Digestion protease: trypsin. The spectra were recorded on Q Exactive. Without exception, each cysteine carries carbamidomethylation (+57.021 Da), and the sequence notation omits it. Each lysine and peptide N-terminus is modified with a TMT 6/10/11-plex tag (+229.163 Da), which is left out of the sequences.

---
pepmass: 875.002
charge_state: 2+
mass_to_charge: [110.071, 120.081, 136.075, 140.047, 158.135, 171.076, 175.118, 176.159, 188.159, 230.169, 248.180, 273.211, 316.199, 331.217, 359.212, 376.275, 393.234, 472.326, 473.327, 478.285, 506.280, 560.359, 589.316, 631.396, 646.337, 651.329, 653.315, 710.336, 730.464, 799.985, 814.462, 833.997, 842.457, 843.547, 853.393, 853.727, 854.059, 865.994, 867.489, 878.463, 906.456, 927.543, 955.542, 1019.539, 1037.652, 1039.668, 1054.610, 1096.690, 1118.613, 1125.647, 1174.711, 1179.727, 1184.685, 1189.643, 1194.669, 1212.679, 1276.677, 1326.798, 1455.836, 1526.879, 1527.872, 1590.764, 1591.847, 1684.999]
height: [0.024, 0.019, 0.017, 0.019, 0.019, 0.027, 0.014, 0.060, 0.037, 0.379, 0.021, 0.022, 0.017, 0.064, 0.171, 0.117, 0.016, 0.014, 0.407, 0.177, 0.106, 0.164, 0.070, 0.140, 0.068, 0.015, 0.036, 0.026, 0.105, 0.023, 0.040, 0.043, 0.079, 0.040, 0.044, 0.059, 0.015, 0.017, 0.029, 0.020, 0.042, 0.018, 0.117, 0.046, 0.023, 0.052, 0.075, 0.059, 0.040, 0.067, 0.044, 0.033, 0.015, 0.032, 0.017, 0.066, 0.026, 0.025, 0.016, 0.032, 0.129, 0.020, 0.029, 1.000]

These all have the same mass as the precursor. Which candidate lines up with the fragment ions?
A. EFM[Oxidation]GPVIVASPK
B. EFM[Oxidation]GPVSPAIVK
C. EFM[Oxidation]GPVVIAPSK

A fits best. b and y ion matches: 17 for A, 9 for B and 13 for C.

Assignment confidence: secure
Peak annotations: 376.275: y1, 473.327: y2, 560.359: y3, 631.396: y4, 730.464: y5, 843.547: y6, 1039.668: y8, 1096.690: y9, 359.212: b1, 506.280: b2, 653.315: b3, 710.336: b4, 906.456: b6, 1019.539: b7, 1118.613: b8, 1189.643: b9, 1276.677: b10, 1179.727: y10-CH4SO, 1326.798: y11-CH4SO, 589.316: b3-CH4SO, 646.337: b4-CH4SO, 842.457: b6-CH4SO, 955.542: b7-CH4SO, 1054.610: b8-CH4SO, 1125.647: b9-CH4SO, 1212.679: b10-CH4SO, 331.217: a1, 478.285: a2, 878.463: a6, 865.994: prec-H2O++, 120.081: imm. F, 230.169: whole tag